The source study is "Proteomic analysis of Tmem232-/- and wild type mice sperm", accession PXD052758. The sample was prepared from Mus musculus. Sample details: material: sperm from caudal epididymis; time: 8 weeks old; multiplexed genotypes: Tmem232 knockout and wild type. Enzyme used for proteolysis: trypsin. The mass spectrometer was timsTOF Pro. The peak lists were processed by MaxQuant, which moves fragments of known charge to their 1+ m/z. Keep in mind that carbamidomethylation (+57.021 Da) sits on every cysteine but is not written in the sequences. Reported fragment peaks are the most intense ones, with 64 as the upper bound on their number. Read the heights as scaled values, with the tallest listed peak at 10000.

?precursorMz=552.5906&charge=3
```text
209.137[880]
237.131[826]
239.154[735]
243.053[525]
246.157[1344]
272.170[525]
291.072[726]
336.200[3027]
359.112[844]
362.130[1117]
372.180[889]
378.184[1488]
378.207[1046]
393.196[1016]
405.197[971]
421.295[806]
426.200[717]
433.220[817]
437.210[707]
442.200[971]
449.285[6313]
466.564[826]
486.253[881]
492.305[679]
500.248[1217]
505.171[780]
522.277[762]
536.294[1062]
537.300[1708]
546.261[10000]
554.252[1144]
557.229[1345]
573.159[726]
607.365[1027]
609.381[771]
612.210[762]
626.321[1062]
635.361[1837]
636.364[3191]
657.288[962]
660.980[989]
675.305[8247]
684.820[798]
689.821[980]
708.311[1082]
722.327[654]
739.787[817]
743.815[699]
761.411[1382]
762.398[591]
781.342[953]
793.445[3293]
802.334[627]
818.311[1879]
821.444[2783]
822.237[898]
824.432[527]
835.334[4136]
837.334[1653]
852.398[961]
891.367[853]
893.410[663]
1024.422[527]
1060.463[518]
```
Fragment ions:
246.157: y2
546.261: y5
675.305: y6
835.334: y7
237.131: b2
336.200: b3
449.285: b4
635.361: b5
821.444: b6
657.288: y6-H2O
818.311: y7-NH3
209.137: a2
607.365: a5
793.445: a6
536.294: int HVLW
Shortlist: {"VHVLWWCENADAR": "probable"}
Mods: only the fixed ones
Elemental formula: C74H106N22O20S
Theoretical neutral mass: 1654.7674 Da
Matched intensity: 51%
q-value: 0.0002
Protein match: Nipsnap homolog 3A (Nipsnap3a, B1AWZ3)
Residues: 194-206
Organism: Mus musculus
Observed mass: 1654.750 Da
Stretches of unproven order: V1-H2, N9-D11, A12-R13